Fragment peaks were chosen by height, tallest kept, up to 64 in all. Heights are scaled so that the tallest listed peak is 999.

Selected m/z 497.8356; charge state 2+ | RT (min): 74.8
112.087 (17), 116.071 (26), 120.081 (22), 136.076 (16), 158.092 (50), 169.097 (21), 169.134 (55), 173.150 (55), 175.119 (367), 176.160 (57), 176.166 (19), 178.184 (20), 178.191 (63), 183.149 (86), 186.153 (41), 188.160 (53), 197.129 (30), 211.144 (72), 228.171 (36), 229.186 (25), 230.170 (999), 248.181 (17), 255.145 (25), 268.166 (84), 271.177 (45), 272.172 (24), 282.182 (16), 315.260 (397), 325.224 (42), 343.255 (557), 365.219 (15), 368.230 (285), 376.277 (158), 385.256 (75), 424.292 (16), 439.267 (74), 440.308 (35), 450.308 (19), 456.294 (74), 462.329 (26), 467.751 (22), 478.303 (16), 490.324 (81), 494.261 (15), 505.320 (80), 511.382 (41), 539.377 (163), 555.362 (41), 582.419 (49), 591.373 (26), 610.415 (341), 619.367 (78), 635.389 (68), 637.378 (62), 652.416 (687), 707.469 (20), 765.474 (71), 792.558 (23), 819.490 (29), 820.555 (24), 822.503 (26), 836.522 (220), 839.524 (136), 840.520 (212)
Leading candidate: [+229.1629]-LPVAPLR
Est. probability: 0.98
Modifications: a TMT 6/10/11-plex tag on the N-terminus
Chemical formula: C44[13C]4H84N11[15N]O10
Precursor mass error: +2.9 ppm
Matched intensity: 73%
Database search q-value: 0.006
From protein: Complement C1s subcomponent (C1S, P09871)
Location: 587-593
Protein's organism: Homo sapiens
Observed mass: 993.657 Da
Order not shown by the fragments: none
Fragment assignments:
immonium R-NH3	112.09
y1-NH3	158.09
internal AP	169.10
internal PV-CO	169.13
y1	175.12
internal PL-CO	183.15
internal PV	197.13
internal PL	211.14
cleaved tag	230.17
internal PVA	268.17
y2-NH3	271.18
internal APL	282.18
a1	315.26
b1	343.26
internal PVAP	365.22
y3-NH3	368.23
y3	385.26
y4-NH3	439.27
b2	440.31
y4	456.29
internal PVAPL	478.30
a3	511.38
b3	539.38
y5	555.36
a4	582.42
b4	610.42
y6-NH3	635.39
y6	652.42
b5	707.47
a6	792.56
b6	820.56

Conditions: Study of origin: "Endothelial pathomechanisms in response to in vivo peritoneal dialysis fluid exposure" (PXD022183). The sample was obtained from Homo sapiens. The protein sample was treated with trypsin for digestion. Spectra were recorded on Q Exactive using HCD fragmentation.